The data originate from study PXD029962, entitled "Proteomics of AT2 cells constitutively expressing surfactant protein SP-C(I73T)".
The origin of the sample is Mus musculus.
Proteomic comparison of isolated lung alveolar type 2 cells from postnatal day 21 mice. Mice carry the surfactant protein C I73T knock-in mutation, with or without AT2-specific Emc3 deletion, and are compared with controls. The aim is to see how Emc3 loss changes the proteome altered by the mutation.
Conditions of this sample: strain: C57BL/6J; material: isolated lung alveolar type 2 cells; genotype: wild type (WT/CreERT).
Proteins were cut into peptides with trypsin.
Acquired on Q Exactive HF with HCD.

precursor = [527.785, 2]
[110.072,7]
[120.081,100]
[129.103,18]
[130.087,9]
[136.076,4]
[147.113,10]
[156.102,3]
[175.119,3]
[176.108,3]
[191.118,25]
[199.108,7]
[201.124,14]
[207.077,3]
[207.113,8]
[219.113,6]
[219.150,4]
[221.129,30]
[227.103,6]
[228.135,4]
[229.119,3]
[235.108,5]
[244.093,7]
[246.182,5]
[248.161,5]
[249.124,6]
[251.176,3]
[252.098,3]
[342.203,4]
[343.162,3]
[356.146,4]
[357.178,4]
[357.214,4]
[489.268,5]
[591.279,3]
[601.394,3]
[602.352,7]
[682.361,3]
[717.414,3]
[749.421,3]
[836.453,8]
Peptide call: AFSFLNEVK, 99%
Mods: none | Molecular formula: C50H75N11O14 | Theoretical neutral mass: 1053.5495 Da | Bonds covered: 6 of 8 | Observed mass: 1053.555 Da | Stretches of unproven order: A1-F2, N6-E7
Identified fragments: 120.081 = immonium F, 129.103 = y1-H2O, 130.087 = y1-NH3, 147.113 = y1, 191.118 = a2, 201.124 = int. EV-CO, 207.113 = int. FS-CO, 219.113 = b2, 228.135 = int. LN, 229.119 = int. EV, 235.108 = int. FS, 244.093 = int. NE, 246.182 = y2, 343.162 = int. NEV, 357.178 = int. LNE, 357.214 = y3-H2O, 489.268 = y4, 602.352 = y5, 749.421 = y6, 836.453 = y7